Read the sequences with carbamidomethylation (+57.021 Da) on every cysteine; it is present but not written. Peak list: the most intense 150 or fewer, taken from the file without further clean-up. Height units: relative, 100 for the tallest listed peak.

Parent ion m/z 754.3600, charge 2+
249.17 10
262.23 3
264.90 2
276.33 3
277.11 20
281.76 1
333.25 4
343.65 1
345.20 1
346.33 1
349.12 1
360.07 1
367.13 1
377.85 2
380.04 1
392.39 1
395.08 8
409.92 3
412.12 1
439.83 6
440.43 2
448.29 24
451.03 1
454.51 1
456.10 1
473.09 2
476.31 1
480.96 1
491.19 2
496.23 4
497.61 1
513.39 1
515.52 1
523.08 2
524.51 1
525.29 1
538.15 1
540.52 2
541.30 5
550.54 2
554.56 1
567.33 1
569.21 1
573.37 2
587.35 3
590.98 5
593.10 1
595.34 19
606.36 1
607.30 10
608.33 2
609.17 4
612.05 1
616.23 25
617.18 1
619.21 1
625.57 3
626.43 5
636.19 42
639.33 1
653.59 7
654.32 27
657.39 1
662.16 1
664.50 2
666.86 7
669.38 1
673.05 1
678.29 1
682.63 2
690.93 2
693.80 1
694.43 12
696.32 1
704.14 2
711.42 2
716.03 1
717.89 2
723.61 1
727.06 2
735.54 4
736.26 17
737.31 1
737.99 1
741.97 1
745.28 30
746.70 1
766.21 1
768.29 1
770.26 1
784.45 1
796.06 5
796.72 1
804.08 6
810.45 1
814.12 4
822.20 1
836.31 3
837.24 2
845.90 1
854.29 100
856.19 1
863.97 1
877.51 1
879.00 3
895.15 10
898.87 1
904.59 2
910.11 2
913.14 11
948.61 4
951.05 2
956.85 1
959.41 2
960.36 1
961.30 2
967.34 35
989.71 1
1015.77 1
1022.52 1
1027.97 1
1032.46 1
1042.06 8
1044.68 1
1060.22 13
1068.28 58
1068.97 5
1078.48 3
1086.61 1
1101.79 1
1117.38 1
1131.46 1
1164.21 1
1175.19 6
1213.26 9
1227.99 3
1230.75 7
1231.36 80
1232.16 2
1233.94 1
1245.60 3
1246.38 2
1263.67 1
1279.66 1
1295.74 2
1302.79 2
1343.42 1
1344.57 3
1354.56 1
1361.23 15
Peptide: YLYTLCVFDADK (99%)
Backbone bonds with an ion: 11 of 11
Precursor neutral mass: 1506.705 Da
Matched peaks:
* 262.23 = y2 +DK
* 333.25 = y3 +A
* 448.29 = y4 +D
* 595.34 = y5 +F
* 694.43 = y6 +V
* 854.29 = y7 +C
* 967.34 = y8 +L
* 1068.28 = y9 +T
* 1231.36 = y10 +Y
* 616.23 = y10++
* 1344.57 = y11 +L
* 277.11 = b2 +YL
* 541.30 = b4 +YT
* 654.32 = b5 +L
* 814.12 = b6 +C
* 913.14 = b7 +V
* 1060.22 = b8 +F
* 1361.23 = b11 +DAD
* 836.31 = y7-H2O
* 607.30 = y10-H2O++
* 636.19 = b5-H2O
* 895.15 = b7-H2O
* 249.17 = a2
* 745.28 = precursor-H2O++
* 837.24 = y7-H2O M+1

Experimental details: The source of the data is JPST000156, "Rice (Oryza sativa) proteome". The specimen is from Oryza sativa. The sample: material: undifferentiated cultured cells; extract: tryptic digest; fraction: SCX flow-through. Proteins were subjected to digestion with trypsin. Fragment spectra were generated by CID and measured on LTQ Orbitrap. Low-resolution MS/MS; allow 0.5 m/z on fragment masses.